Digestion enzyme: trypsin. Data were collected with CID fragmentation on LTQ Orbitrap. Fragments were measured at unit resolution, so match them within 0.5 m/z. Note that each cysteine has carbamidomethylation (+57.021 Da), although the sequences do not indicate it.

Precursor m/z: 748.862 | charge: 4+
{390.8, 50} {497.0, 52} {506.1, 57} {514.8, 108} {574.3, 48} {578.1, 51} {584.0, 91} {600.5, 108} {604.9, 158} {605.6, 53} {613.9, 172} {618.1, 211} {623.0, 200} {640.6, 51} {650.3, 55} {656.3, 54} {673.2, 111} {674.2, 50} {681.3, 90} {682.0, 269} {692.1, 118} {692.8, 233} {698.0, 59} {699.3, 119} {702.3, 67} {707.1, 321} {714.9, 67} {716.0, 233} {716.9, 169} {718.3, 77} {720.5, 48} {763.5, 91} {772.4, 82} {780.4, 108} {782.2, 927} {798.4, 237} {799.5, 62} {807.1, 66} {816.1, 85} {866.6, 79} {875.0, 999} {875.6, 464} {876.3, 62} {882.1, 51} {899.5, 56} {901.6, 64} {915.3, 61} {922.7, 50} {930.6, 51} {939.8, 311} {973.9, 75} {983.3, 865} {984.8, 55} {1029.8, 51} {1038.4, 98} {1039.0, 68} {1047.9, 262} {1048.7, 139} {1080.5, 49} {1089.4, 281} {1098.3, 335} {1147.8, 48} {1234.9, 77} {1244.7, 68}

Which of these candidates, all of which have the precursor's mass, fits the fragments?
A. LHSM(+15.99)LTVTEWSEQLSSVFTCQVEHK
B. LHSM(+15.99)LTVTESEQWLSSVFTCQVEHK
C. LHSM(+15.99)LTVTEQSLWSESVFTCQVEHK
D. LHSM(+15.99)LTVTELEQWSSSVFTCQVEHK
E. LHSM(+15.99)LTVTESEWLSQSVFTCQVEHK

E

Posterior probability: 0.98
Assigned peaks: [(574.3, "y9++"), (618.1, "y10++"), (682.0, "y11++"), (782.2, "y13++"), (875.0, "y14++"), (584.0, "y14+++"), (939.8, "y15++"), (983.3, "y16++"), (1047.9, "y17++"), (1098.3, "y18++"), (699.3, "b6"), (798.4, "b7"), (899.5, "b8"), (514.8, "b9++"), (1244.7, "b11"), (623.0, "b11++"), (716.0, "b12++"), (772.4, "b13++"), (816.1, "b14++"), (681.3, "b6-H2O"), (780.4, "b7-H2O"), (707.1, "b12-H2O++"), (763.5, "b13-H2O++"), (799.5, "b7 13C")]